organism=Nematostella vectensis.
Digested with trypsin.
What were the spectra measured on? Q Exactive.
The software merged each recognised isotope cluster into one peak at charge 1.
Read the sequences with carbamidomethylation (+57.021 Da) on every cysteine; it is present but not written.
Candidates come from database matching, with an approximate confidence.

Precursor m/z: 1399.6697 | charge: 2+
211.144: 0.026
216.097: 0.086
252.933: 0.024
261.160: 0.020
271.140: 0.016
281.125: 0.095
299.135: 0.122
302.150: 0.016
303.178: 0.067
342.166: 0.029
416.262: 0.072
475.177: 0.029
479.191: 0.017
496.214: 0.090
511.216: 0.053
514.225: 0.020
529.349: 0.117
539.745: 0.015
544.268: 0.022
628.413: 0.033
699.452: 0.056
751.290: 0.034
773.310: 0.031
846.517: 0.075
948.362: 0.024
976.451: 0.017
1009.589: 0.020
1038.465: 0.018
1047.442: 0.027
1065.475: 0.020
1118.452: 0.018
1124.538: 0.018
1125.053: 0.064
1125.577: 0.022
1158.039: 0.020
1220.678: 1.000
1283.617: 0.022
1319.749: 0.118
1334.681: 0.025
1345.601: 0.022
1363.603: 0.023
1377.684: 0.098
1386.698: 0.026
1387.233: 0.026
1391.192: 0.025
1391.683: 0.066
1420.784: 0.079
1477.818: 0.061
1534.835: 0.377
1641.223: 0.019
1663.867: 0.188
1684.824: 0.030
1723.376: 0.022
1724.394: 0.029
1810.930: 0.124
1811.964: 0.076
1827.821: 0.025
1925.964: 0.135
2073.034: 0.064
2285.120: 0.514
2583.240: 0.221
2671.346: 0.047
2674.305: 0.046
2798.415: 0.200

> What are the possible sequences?
TNPSNPDFDFEGGTVPNYFAVLLQR
Match confidence: 0.99
Other candidates: none close

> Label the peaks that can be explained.
y10: 1220.678
y20: 2285.120
y14: 1534.835
y23: 2583.240
y15: 1663.867
y17: 1925.964
y16: 1810.930
int NPS: 299.135
y11: 1319.749
y4: 529.349
int NPS-H2O: 281.125
b5-H2O: 496.214
b2: 216.097
y12: 1420.784
y7: 846.517
y3: 416.262
y2: 303.178
y18: 2073.034
y13: 1477.818
y6: 699.452
int PSNPD: 511.216
int PDFDFE: 751.290
y5: 628.413
y23-NH3 2+: 1283.617
y8: 1009.589
b5: 514.225
b10-NH3: 1118.452

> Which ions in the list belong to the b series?
b2 and b5.